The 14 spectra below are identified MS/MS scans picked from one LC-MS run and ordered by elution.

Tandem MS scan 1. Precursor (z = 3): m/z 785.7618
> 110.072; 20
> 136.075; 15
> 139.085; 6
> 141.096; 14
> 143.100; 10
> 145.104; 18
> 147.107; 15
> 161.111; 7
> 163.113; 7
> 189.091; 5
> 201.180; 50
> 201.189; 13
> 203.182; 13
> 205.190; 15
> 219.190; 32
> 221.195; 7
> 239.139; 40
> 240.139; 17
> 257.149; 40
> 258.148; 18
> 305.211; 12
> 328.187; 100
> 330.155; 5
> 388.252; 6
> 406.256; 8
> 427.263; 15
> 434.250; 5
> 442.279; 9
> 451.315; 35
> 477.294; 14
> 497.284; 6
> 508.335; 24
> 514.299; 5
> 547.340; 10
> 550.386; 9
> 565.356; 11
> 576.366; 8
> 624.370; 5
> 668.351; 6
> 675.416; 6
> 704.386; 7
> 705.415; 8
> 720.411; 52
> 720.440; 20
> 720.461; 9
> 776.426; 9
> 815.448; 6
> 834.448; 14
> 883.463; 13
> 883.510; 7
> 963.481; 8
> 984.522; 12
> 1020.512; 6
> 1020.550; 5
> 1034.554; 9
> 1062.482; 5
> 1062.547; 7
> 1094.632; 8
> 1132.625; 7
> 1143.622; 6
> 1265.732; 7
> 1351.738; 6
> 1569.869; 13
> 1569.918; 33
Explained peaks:
m/z 451.315: y1
m/z 110.072: imm H
m/z 136.075: imm Y
m/z 883.463: y13-NH3^2
m/z 565.356: y2
m/z 442.279: b1
m/z 1034.554: a7
m/z 963.481: b6
m/z 1062.547: b7
Candidates, best first:
- (+304.21)-HMEGFGVHTYTLLNK(+304.21) (prob. 90%)
PTMs: an iTRAQ 8-plex tag on the N-terminus and an iTRAQ 8-plex tag on K15 | Bond coverage: 5 of 14 | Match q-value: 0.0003

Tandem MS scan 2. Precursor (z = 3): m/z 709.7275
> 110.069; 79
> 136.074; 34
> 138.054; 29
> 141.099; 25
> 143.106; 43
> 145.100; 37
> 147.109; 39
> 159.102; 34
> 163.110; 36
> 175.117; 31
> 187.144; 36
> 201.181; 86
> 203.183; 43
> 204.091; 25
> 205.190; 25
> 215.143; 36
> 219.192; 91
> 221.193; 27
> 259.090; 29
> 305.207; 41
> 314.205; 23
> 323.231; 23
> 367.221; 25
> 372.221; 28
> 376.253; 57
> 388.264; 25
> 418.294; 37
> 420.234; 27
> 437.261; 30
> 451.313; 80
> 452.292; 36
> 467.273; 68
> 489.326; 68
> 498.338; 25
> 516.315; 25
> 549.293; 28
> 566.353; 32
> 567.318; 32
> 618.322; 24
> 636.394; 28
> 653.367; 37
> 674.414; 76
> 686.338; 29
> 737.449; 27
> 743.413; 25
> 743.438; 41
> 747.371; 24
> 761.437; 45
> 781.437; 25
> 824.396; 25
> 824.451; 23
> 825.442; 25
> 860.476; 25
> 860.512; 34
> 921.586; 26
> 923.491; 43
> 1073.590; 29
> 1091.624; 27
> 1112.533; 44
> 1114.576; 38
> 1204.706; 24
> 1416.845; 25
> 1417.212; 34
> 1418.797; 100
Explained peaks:
m/z 451.313: y1
m/z 674.414: b4
m/z 376.253: b1
m/z 761.437: b5
m/z 923.491: y5
m/z 743.438: b5-H2O
m/z 860.512: b6
m/z 566.353: y2
m/z 1073.590: b9-H2O
m/z 1204.706: b10
Candidates, best first:
- (+304.21)-AQGLSVGSSLVEEDK(+304.21) (prob. 99%)
PTMs: an iTRAQ 8-plex tag on the N-terminus and an iTRAQ 8-plex tag on K15 | Bond coverage: 7 of 14 | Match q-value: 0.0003

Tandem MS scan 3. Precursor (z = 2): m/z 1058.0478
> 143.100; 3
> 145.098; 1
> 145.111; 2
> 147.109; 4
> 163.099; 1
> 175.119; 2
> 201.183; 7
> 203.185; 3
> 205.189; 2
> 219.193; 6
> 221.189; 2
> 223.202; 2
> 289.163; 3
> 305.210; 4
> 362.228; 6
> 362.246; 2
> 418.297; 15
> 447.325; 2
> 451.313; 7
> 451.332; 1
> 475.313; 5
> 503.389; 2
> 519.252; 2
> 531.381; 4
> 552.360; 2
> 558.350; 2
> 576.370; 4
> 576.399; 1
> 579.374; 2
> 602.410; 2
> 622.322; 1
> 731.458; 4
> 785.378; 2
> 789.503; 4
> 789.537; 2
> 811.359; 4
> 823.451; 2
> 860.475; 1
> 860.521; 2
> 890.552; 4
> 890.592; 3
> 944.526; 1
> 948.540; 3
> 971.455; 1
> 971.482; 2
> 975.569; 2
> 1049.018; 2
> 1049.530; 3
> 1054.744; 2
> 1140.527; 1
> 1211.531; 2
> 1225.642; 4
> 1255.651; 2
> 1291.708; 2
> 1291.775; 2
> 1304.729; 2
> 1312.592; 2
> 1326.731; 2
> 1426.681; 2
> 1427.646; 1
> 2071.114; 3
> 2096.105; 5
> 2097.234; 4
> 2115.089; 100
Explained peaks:
m/z 2115.089: precursor
m/z 362.228: b1
m/z 475.313: b2
m/z 305.210: intact tag
m/z 811.359: y6
m/z 576.370: b3
m/z 1049.530: precursor-NH3^2
m/z 289.163: y2
m/z 1211.531: y10
m/z 558.350: b3-H2O
m/z 1312.592: y11
m/z 519.252: y4
m/z 447.325: a2
m/z 1304.729: b10
m/z 975.569: b7
m/z 175.119: y1
m/z 1140.527: y9
Candidates, best first:
- (+304.21)-GITINTATVEYETENR (prob. 90%)
PTMs: an iTRAQ 8-plex tag on the N-terminus | Bond coverage: 10 of 15 | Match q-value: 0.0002

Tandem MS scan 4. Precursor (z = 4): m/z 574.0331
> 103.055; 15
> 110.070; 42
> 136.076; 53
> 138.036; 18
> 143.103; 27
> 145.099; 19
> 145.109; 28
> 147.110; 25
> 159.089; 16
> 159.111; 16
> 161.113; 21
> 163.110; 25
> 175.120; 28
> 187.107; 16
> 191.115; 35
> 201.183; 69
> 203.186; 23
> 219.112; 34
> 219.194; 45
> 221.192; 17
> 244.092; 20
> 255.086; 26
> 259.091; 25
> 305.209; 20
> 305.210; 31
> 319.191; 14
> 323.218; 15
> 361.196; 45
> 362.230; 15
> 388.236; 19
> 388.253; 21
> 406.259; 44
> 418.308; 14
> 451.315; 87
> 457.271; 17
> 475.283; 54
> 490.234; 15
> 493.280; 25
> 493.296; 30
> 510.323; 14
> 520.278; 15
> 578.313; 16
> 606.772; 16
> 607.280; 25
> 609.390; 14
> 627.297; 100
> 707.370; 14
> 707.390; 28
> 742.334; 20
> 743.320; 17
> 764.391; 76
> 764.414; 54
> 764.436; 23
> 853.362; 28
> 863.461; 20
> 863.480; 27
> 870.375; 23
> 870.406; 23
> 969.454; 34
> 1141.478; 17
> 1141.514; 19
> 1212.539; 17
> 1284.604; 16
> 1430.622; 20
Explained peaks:
m/z 627.297: y4
m/z 764.414: b5
m/z 475.283: b2-H2O
m/z 361.196: y2
m/z 406.259: b1
m/z 110.070: imm H
m/z 969.454: y7
m/z 305.210: intact tag
m/z 493.296: b2
m/z 853.362: y6-NH3
m/z 175.120: y1
m/z 707.390: b4
m/z 863.480: b6
m/z 870.375: y6
m/z 742.334: y5
m/z 244.092: AGD internal
m/z 1430.622: y12
m/z 1141.514: y9
m/z 1212.539: y10
m/z 606.772: y10^2
m/z 159.089: imm W
m/z 490.234: y3
Candidates, best first:
- (+304.21)-TSVDGVFAAGDVQDHEWR (prob. 99%)
PTMs: an iTRAQ 8-plex tag on the N-terminus | Bond coverage: 14 of 17 | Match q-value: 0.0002

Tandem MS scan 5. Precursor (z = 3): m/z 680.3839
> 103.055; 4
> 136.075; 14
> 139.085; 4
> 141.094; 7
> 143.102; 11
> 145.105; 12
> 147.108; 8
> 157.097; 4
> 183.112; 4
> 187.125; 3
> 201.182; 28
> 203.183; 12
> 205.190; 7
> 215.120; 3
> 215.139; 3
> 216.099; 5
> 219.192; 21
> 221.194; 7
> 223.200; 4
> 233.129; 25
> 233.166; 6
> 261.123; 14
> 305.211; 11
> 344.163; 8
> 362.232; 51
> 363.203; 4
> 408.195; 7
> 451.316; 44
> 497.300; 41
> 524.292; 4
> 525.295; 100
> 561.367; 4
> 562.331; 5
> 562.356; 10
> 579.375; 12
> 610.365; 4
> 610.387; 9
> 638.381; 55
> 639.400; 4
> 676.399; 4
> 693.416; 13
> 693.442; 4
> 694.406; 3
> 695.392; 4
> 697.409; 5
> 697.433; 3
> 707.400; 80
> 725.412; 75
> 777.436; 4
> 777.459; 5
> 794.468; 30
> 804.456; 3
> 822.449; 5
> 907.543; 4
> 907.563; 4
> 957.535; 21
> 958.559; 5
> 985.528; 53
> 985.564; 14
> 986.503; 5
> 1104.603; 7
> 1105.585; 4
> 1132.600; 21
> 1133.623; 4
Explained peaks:
m/z 525.295: b2
m/z 707.400: b4-H2O
m/z 725.412: b4
m/z 638.381: b3
m/z 985.528: b6
m/z 362.232: b1
m/z 451.316: y1
m/z 497.300: a2
m/z 794.468: y4
m/z 233.129: PY-CO internal
m/z 957.535: a6
m/z 1132.600: b7
m/z 261.123: PY internal
m/z 136.075: imm Y
m/z 693.416: y3
m/z 579.375: y2
m/z 305.211: intact tag
m/z 562.356: y2-NH3
m/z 610.387: a3
m/z 1104.603: a7
m/z 216.099: TN internal
m/z 676.399: y3-NH3
m/z 561.367: y2-H2O
m/z 907.543: y5
m/z 777.436: y4-NH3
m/z 215.139: IT internal
m/z 804.456: b5-H2O
Candidates, best first:
- (+304.21)-GYISPYFITNQK(+304.21) (prob. 99%)
PTMs: an iTRAQ 8-plex tag on the N-terminus and an iTRAQ 8-plex tag on K12 | Bond coverage: 10 of 11 | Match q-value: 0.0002

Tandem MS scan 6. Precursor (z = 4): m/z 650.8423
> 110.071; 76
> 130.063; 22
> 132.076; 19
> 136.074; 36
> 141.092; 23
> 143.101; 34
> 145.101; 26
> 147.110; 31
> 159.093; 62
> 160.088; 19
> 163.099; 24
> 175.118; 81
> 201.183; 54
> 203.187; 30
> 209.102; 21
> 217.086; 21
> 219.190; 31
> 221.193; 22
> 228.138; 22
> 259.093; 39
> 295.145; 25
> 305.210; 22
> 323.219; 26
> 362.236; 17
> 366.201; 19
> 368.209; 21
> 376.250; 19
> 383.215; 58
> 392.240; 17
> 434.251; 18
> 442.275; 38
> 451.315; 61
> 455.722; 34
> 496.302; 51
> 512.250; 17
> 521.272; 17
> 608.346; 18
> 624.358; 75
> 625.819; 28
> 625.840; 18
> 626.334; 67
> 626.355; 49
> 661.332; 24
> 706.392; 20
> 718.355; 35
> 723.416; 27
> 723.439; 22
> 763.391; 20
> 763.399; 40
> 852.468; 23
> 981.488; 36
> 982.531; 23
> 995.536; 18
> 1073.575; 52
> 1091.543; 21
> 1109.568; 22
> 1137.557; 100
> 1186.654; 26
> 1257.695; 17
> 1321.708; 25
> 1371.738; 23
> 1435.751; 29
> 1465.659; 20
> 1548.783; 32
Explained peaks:
m/z 1137.557: b7
m/z 175.118: y1
m/z 110.071: imm H
m/z 624.358: y5
m/z 383.215: y3
m/z 496.302: y4
m/z 626.355: b3
m/z 763.399: b4
m/z 718.355: b10^2
m/z 455.722: b5^2
m/z 1435.751: b10
m/z 625.819: b8^2
m/z 723.416: y6
m/z 1186.654: b8-CH4SO
m/z 1321.708: b9
m/z 852.468: y7
m/z 305.210: intact tag
m/z 1109.568: b17^2
m/z 706.392: y6-NH3
m/z 608.346: b3-H2O
m/z 392.240: b1
Candidates, best first:
- (+304.21)-SFSHM(+15.99)LNLANLAEEVQIAHR (prob. 99%)
PTMs: an iTRAQ 8-plex tag on the N-terminus and oxidation on M5 | Bond coverage: 14 of 19 | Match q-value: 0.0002

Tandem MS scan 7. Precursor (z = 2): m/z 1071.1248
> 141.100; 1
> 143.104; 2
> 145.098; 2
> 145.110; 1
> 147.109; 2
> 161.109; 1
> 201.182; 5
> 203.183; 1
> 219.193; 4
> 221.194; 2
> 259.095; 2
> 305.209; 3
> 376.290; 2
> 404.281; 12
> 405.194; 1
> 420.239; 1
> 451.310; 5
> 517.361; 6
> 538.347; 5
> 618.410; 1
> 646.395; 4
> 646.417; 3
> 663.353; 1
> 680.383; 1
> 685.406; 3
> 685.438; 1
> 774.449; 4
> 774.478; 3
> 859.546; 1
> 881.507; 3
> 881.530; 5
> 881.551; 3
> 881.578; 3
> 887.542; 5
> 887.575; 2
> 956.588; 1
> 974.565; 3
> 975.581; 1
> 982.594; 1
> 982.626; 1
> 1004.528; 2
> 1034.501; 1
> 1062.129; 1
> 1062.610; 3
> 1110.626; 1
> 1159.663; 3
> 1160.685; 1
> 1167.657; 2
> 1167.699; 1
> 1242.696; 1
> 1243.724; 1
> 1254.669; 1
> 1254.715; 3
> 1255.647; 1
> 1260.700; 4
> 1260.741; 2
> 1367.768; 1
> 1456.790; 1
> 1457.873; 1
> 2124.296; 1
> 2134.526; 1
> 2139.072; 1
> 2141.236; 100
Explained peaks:
m/z 2141.236: precursor
m/z 404.281: b1
m/z 517.361: b2
m/z 451.310: y1
m/z 881.530: y5
m/z 538.347: y2
m/z 887.542: b5
m/z 1260.700: b9
m/z 1254.715: y9
m/z 974.565: b6
m/z 305.209: intact tag
m/z 1159.663: b8
m/z 774.478: b4
m/z 646.417: b3
m/z 685.406: y3
m/z 1062.610: precursor-NH3^2
m/z 1167.657: y8
m/z 376.290: a1
m/z 1367.768: y10
m/z 1062.129: precursor-H2O^2
m/z 982.594: y6
m/z 1242.696: b9-H2O
m/z 618.410: a3
m/z 859.546: a5
m/z 956.588: b6-H2O
m/z 1110.626: y7
Candidates, best first:
- (+304.21)-VLEQLSGQTPVFSK(+304.21) (prob. 99%)
PTMs: an iTRAQ 8-plex tag on the N-terminus and an iTRAQ 8-plex tag on K14 | Bond coverage: 12 of 13 | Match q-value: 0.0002

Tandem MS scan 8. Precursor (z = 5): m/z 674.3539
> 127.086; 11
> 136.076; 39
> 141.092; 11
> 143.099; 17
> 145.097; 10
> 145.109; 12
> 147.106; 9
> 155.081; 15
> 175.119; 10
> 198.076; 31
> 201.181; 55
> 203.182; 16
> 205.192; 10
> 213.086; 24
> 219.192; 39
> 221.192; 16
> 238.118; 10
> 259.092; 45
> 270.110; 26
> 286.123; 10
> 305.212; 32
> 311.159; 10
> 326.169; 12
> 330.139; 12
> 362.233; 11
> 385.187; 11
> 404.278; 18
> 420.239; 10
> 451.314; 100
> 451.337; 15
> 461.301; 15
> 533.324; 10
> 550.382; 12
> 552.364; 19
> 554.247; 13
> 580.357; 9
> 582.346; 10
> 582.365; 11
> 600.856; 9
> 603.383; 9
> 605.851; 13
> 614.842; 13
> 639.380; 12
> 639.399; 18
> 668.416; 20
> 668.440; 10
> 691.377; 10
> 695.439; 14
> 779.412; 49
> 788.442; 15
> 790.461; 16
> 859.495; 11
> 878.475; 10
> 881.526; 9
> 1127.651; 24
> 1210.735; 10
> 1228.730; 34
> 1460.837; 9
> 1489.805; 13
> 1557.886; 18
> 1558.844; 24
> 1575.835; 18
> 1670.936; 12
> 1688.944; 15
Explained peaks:
m/z 451.314: y1
m/z 136.076: imm Y
m/z 1228.730: b6
m/z 305.212: intact tag
m/z 270.110: GPD internal
m/z 1127.651: b5
m/z 1558.844: b9-NH3
m/z 552.364: y2
m/z 1575.835: b9
m/z 639.399: y3
m/z 788.442: b9^2
m/z 1688.944: b10
m/z 605.851: b6-H2O^2
m/z 1670.936: b10-H2O
m/z 326.169: PDI internal
m/z 859.495: y5
Candidates, best first:
- (+304.21)-K(+304.21)FGGETPYSIMFGPDIC(+57.02)GYSTK(+304.21) (prob. 90%)
PTMs: an iTRAQ 8-plex tag on the N-terminus, an iTRAQ 8-plex tag on K1, carbamidomethylation on C17 and an iTRAQ 8-plex tag on K22 | Bond coverage: 8 of 21 | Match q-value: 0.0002

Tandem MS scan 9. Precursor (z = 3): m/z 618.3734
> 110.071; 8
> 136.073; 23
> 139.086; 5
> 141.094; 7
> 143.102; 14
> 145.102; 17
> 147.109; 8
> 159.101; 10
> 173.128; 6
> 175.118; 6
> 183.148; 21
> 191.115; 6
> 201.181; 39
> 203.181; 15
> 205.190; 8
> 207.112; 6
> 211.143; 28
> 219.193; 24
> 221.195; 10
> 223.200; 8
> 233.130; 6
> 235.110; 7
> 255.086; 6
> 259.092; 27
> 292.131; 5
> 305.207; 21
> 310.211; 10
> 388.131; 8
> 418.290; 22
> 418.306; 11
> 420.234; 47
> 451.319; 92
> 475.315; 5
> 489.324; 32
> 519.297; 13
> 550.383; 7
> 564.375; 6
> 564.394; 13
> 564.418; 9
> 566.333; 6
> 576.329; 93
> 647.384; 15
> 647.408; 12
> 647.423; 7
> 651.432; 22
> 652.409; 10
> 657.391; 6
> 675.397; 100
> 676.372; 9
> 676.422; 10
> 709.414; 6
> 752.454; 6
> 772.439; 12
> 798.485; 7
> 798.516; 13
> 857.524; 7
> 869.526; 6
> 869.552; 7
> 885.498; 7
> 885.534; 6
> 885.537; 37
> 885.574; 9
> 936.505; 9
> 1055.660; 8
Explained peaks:
m/z 675.397: b4
m/z 576.329: b3
m/z 451.319: y1
m/z 420.234: b1
m/z 211.143: PL internal
m/z 651.432: y3
m/z 183.148: PL-CO internal
m/z 564.394: y2
m/z 798.516: y4
m/z 772.439: b5
m/z 310.211: VPL internal
m/z 1055.660: b8
m/z 235.110: FS internal
m/z 869.552: y5
m/z 657.391: b4-H2O
m/z 885.534: b6
m/z 207.112: FS-CO internal
Candidates, best first:
- (+304.21)-DVGVPLVAFSLK(+304.21) (prob. 90%)
PTMs: an iTRAQ 8-plex tag on the N-terminus and an iTRAQ 8-plex tag on K12 | Bond coverage: 10 of 11 | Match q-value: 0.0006

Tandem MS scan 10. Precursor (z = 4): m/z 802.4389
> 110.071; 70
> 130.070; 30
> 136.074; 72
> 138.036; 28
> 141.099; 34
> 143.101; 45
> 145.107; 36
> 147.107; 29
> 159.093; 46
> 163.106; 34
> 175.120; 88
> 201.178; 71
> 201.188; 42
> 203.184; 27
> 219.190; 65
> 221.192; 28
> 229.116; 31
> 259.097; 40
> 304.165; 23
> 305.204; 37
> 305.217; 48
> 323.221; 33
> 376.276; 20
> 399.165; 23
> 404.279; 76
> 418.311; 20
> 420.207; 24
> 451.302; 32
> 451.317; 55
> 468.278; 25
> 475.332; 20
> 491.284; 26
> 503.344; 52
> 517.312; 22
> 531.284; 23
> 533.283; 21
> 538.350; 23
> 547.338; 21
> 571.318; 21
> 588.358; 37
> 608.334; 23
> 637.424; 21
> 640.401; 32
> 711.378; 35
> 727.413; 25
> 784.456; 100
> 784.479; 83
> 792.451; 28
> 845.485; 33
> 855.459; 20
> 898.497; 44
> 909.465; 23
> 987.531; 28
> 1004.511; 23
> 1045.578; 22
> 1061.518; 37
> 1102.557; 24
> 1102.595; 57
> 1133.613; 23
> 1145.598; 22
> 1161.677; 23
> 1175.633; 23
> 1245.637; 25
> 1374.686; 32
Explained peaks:
m/z 404.279: b1
m/z 110.071: imm H
m/z 1102.595: b7
m/z 451.317: y1
m/z 503.344: b2
m/z 898.497: b5
m/z 640.401: b3
m/z 987.531: y16-H2O^2
m/z 468.278: y6-H2O^2
m/z 608.334: b8^2
m/z 1045.578: b6
Candidates, best first:
- (+304.21)-VVHEEFGIVEGLMTTVHATTATQK(+304.21) (prob. 90%)
PTMs: an iTRAQ 8-plex tag on the N-terminus and an iTRAQ 8-plex tag on K24 | Bond coverage: 8 of 23 | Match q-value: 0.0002

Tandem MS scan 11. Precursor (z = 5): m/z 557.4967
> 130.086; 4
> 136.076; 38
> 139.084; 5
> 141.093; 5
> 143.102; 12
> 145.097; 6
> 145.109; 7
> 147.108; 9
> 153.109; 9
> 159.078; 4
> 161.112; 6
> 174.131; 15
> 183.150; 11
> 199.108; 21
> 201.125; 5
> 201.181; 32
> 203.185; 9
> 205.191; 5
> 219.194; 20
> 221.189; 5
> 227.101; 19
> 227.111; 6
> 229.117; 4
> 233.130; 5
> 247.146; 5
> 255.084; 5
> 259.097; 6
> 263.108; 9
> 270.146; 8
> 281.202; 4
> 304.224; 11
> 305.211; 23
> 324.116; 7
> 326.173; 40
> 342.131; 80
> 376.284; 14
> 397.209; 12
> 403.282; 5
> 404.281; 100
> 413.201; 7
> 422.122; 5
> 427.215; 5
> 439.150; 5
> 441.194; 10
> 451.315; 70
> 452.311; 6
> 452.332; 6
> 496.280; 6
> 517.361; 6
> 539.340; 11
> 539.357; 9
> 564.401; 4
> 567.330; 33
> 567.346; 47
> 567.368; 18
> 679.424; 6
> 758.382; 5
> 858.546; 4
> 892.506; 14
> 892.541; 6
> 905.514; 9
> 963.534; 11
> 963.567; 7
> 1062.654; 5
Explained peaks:
m/z 404.281: b1
m/z 451.315: y1
m/z 567.346: b2
m/z 136.076: imm Y
m/z 305.211: intact tag
m/z 376.284: a1
m/z 892.506: b5
m/z 397.209: PLDA internal
m/z 963.534: b6
m/z 441.194: PEDV internal
m/z 539.357: a2
m/z 905.514: y5
m/z 679.424: y3
m/z 564.401: y2
Candidates, best first:
- (+304.21)-VYPLDAVFDNPEDVPEDIK(+304.21) (prob. 90%)
PTMs: an iTRAQ 8-plex tag on the N-terminus and an iTRAQ 8-plex tag on K19 | Bond coverage: 8 of 18 | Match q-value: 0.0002

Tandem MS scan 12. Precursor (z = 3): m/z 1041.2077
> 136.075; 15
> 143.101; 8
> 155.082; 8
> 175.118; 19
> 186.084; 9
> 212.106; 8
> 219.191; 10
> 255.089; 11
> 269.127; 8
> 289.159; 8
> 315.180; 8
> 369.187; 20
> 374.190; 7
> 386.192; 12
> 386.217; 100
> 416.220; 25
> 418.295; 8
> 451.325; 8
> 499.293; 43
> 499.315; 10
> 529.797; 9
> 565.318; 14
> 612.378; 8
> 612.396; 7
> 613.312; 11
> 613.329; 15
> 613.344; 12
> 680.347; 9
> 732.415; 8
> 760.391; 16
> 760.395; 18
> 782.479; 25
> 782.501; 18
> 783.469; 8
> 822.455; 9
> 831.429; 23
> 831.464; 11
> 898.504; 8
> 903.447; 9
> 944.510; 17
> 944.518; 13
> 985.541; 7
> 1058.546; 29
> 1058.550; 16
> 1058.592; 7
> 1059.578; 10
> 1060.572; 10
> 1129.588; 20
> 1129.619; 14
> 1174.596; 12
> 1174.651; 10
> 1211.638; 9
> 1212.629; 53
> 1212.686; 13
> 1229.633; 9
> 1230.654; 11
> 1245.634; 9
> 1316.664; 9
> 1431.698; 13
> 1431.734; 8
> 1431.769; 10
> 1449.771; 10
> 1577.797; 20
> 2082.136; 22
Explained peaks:
m/z 386.217: y4
m/z 1212.629: b9-H2O
m/z 499.293: b2
m/z 782.479: y8
m/z 416.220: b5^2
m/z 831.429: b5
m/z 1577.797: b12
m/z 369.187: y4-NH3
m/z 175.118: y1
m/z 760.395: b4
m/z 1058.550: b7
m/z 136.075: imm Y
m/z 613.329: b3
m/z 1129.619: b8
m/z 944.518: b6
m/z 1174.596: y11
m/z 1230.654: b9
m/z 1060.572: y10
m/z 1316.664: y13
m/z 529.797: b7^2
m/z 903.447: b14^2
m/z 1245.634: y12
m/z 680.347: b10-H2O^2
m/z 186.084: NA internal
m/z 1431.734: y14
m/z 612.378: y6
m/z 289.159: y3
m/z 155.082: PG internal
Candidates, best first:
- (+304.21)-GHNFALNATFAEIDAANYDGLLLPGGR (prob. 99%)
PTMs: an iTRAQ 8-plex tag on the N-terminus | Bond coverage: 19 of 26 | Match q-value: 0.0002

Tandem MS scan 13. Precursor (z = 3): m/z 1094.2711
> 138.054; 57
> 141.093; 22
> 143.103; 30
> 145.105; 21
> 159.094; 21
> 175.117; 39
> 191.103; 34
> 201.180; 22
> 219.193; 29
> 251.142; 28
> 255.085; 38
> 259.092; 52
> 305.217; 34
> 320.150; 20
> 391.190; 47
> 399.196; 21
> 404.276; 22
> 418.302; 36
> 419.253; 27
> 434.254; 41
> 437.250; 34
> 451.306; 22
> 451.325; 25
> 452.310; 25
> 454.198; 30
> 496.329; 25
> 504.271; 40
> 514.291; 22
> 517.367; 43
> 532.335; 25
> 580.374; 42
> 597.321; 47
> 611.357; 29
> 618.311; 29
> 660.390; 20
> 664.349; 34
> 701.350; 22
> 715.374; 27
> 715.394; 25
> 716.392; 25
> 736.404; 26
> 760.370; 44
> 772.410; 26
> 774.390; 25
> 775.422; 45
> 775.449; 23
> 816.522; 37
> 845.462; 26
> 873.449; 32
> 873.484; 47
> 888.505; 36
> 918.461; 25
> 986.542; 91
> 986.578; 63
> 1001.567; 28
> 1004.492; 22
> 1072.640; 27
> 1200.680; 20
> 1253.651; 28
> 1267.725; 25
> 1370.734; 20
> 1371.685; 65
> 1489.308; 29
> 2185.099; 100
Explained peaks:
m/z 775.422: b4
m/z 175.117: y1
m/z 888.505: b5
m/z 611.357: y8^2
m/z 419.253: b1
m/z 1072.640: b7
m/z 532.335: b2
m/z 496.329: y6^2
m/z 660.390: b3
Candidates, best first:
- (+304.21)-NLQDIIAILGMDELSEDDK(+304.21)LTVAR (prob. 90%)
PTMs: an iTRAQ 8-plex tag on the N-terminus and an iTRAQ 8-plex tag on K19 | Bond coverage: 9 of 23 | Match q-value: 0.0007

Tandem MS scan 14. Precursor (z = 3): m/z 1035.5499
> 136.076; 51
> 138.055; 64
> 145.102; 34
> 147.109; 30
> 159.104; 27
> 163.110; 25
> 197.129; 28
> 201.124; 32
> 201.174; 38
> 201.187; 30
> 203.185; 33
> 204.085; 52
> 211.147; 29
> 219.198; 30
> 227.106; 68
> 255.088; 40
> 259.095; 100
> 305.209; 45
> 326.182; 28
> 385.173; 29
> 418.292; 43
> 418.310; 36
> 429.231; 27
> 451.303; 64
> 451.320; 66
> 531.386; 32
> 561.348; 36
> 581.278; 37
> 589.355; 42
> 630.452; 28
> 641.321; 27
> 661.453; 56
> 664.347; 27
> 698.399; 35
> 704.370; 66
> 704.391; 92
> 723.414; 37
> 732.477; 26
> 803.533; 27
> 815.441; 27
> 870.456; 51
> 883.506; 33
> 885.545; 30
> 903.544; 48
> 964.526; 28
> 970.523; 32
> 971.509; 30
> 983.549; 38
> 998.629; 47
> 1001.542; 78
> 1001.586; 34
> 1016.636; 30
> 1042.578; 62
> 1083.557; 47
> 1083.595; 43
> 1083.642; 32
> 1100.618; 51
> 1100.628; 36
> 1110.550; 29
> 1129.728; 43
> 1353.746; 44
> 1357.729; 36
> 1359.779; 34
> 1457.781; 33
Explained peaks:
m/z 704.391: b4
m/z 870.456: b6-H2O
m/z 1353.746: y14
m/z 1083.595: y11
m/z 589.355: b3
m/z 983.549: b7-H2O
m/z 1100.628: b8
m/z 698.399: y7
m/z 1457.781: b11
m/z 970.523: y10
m/z 326.182: y3-NH3
m/z 815.441: y16-H2O^2
Candidates, best first:
- (+304.21)-ANVDPSLVEEVFFGNVISANVGQAPAR (prob. 90%)
PTMs: an iTRAQ 8-plex tag on the N-terminus | Bond coverage: 8 of 26 | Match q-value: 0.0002

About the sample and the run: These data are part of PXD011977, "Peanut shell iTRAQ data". Sample species: Arachis hypogaea. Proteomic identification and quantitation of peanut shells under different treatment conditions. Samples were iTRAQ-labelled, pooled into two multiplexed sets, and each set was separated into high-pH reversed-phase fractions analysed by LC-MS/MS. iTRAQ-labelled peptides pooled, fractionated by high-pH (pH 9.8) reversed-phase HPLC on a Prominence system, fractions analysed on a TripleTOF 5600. The digestion used trypsin. Tandem mass spectra were obtained on TripleTOF 5600.